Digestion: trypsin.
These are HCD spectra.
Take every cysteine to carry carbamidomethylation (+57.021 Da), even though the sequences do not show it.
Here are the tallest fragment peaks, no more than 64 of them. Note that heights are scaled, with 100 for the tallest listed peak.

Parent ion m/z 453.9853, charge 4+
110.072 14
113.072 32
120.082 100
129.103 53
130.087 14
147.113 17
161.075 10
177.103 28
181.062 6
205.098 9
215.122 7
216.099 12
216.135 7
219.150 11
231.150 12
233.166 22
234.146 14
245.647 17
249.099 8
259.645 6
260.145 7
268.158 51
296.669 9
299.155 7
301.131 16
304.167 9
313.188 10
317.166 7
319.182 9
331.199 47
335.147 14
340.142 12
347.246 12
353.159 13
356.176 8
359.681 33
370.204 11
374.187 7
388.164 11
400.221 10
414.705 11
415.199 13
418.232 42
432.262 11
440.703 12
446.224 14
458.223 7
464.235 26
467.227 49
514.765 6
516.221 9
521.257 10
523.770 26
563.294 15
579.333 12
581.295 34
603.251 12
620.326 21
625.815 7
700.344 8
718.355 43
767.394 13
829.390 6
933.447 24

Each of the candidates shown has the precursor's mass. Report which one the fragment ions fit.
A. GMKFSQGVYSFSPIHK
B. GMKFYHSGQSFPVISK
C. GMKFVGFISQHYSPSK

Answer: C

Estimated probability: 99%
Ions assigned:
mz,ion
120.082,immonium F
129.103,y1-H2O+
467.227,y8++
331.199,y3+
718.355,y6+
418.232,y4+
581.295,y5+
359.681,y6++
177.103,int. GF-CO
523.770,y9++
464.235,b4+
933.447,y8+
620.326,b6+
147.113,y1+
301.131,int. HY
110.072,immonium H
234.146,y2+
446.224,b4-H2O+
335.147,int. SQH-H2O
130.087,y1-NH3+
353.159,int. SQH
767.394,b7+
415.199,y7-NH3++
216.099,int. SQ
432.262,int. KFVG
414.705,y7-H2O++
388.164,int. HYS
161.075,a2+
400.221,y4-H2O+
313.188,y3-H2O+
205.098,int. GF
304.167,int. FVG
516.221,int. SQHY
700.344,y6-H2O+
317.166,b3+
260.145,int. MK
216.135,y2-H2O+
458.223,y8-H2O++
299.155,b3-H2O+
625.815,y11++
829.390,y7-NH3+
514.765,y9-H2O++